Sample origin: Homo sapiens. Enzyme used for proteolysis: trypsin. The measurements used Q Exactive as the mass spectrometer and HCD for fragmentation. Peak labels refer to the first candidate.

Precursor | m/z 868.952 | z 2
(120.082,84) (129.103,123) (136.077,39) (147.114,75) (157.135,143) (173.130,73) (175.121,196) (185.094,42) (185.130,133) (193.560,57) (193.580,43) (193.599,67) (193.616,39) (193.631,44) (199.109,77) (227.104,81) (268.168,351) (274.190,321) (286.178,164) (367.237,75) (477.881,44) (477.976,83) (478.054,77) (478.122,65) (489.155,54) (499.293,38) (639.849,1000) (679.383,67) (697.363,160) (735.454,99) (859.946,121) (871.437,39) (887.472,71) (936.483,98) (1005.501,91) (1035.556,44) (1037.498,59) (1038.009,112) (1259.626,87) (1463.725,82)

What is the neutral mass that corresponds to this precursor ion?
1735.889 Da [(m/z − 1.00728) × 2].

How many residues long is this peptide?
A total of 14 residues.

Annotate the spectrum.
| m/z | ion |
|---|---|
| 175.121 | y1 +R |
| 274.190 | y2 +V |
| 679.383 | y5 +YLE |
| 936.483 | y7 +QE |
| 1035.556 | y8 +V |
| 639.849 | y10++ +SR |
| 697.363 | y11++ +D |
| 1463.725 | b12 |
| 499.293 | y4-NH3 |
| 859.946 | prec-H2O++ |
| 136.077 | imm Y |

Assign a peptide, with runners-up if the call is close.
ETIDSRVQEYLEVR
Conf.: high, 99%
Close rivals: n/a

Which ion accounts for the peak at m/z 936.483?
m/z 936.483 is due to y7, that is, the last 7 residues (QEYLEVR), charge 1+.

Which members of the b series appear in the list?
b12.